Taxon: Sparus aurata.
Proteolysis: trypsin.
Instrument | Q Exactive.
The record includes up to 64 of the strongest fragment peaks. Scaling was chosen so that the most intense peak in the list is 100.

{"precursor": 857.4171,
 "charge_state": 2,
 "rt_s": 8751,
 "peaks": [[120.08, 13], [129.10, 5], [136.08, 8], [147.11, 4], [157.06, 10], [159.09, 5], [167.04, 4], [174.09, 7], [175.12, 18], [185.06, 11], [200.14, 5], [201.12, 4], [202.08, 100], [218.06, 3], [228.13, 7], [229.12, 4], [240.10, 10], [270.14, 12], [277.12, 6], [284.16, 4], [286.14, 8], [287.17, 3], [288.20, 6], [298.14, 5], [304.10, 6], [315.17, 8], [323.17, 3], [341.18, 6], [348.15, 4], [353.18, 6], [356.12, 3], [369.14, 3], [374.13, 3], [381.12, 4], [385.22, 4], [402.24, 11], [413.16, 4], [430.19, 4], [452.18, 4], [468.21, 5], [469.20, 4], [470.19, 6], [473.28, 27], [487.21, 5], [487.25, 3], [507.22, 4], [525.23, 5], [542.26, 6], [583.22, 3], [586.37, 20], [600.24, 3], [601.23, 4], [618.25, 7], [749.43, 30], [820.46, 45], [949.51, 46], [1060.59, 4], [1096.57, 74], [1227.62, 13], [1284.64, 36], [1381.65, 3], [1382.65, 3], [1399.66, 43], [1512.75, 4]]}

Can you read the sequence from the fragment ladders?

Given a precursor m/z of 857.4171 and a charge of 2+, the neutral mass equals 1712.820 Da.

y series | from C-terminus | start H2O + H+ (19.018):
y1 175.12: +156.10 = R
y2 288.20: +113.08 = L/I
y3 402.24: +114.04 = N
y4 473.28: +71.04 = A
y5 586.37: +113.09 = L/I
y6 749.43: +163.06 = Y
y7 820.46: +71.03 = A
y8 949.51: +129.05 = E
y9 1096.57: +147.06 = F
y10 1227.62: +131.05 = M
y11 1284.64: +57.02 = G
y12 1399.66: +115.02 = D
y13 1512.75: +113.09 = L/I
MH+ exceeds the last y ion by 201.08, corresponding to a gap consistent with N + S

Beginning at a proton (1.007), read the b ions from the N-terminus:
b2 202.08: +201.07 = a gap consistent with N + S
b3 315.17: +113.09 = L/I
b4 430.19: +115.02 = D
b5 487.21: +57.02 = G
b6 618.25: +131.04 = M

These steps get as far as (201.07 Da)LDGMFEAYLANLR, leaving the gaps open. Any L could be I.

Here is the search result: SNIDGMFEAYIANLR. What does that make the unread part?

201.07 Da is SN, whose residues add up to 201.075.
Calculated mass 1712.819 Da; observed 1712.820 Da.

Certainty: high, 99%
Fragment assignments:
120.08	immonium F
136.08	immonium Y
174.09	a_2
175.12	y_1
185.06	b_2-NH3
200.14	int NI-CO
201.12	int ID-CO
202.08	b_2
228.13	int NI
229.12	int ID
277.12	int FE
286.14	int IDG
287.17	a_3
288.20	y_2
298.14	b_3-NH3
304.10	int DGM
315.17	b_3
348.15	int FEA
385.22	y_3-NH3
402.24	y_3
413.16	b_4-NH3
430.19	b_4
469.20	b_5-H2O
470.19	b_5-NH3
473.28	y_4
487.21	b_5
586.37	y_5
600.24	b_6-H2O
601.23	b_6-NH3
618.25	b_6
749.43	y_6
820.46	y_7
949.51	y_8
1096.57	y_9
1227.62	y_10
1284.64	y_11
1381.65	y_12-H2O
1382.65	y_12-NH3
1399.66	y_12
1512.75	y_13